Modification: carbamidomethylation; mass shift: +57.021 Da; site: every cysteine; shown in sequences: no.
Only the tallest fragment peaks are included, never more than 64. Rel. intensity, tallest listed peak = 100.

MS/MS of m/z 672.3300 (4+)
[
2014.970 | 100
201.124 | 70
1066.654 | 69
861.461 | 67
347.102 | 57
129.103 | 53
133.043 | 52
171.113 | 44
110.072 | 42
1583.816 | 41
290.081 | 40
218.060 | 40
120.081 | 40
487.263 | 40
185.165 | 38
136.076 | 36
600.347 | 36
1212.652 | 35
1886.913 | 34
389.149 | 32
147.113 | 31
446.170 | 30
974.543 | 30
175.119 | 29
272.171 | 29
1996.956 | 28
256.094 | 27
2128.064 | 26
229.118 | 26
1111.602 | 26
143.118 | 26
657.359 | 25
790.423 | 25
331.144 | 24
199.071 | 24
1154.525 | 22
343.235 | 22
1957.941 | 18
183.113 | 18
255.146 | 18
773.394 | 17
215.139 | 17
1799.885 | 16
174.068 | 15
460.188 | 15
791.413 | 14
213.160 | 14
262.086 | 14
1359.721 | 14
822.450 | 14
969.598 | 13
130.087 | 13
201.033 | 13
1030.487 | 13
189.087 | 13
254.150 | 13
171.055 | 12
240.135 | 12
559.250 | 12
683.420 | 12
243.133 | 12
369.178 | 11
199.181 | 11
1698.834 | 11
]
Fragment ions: 2014.970: y18 | 201.124: internal EV-CO | 861.461: y7 | 347.102: internal GCE | 133.043: immonium C(cam) | 171.113: b2 | 110.072: immonium H | 1583.816: y13 | 290.081: internal CE | 218.060: internal GC | 120.081: immonium F | 487.263: y4 | 185.165: internal VI-CO | 600.347: y5 | 1212.652: y10 | 1886.913: y16 | 389.149: internal CEV | 446.170: internal GCEV | 974.543: y8 | 175.119: y1 | 272.171: y2 | 1996.956: y18-H2O | 2128.064: y19 | 229.118: internal EV | 1111.602: y9 | 143.118: a2 | 790.423: y6 | 331.144: b3 | 1957.941: y17 | 255.146: y2-NH3 | 773.394: y6-NH3 | 1799.885: y15 | 460.188: b4 | 213.160: internal VI | 262.086: internal CE-CO | 1359.721: y11 | 189.087: internal ST | 559.250: b5 | 1698.834: y14
Proposed sequence: IGCEVIGASTDSHFTHLAW(+3.99)INTPR
Confidence in the match: 90%
Calculated monoisotopic mass: 2685.2969 Da
Error: -2.2 ppm
Intensity explained: 71%
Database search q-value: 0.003
Measured neutral mass: 2685.291 Da
Order taken from the database: I1-G2, S12-H13, N21-T22

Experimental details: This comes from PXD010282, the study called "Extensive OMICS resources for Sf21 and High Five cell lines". Species in the dataset: Spodoptera frugiperda and Trichoplusia ni. The sample: strain: Sf21; material: cells; extract: tryptic peptides, high pH reversed-phase prefractionated; method: MaxQuant Andromeda peak list, HCD FTMS. Cleaved with trypsin. Peaks come from MaxQuant's processed lists, in which most multiply charged fragments are given as 1+.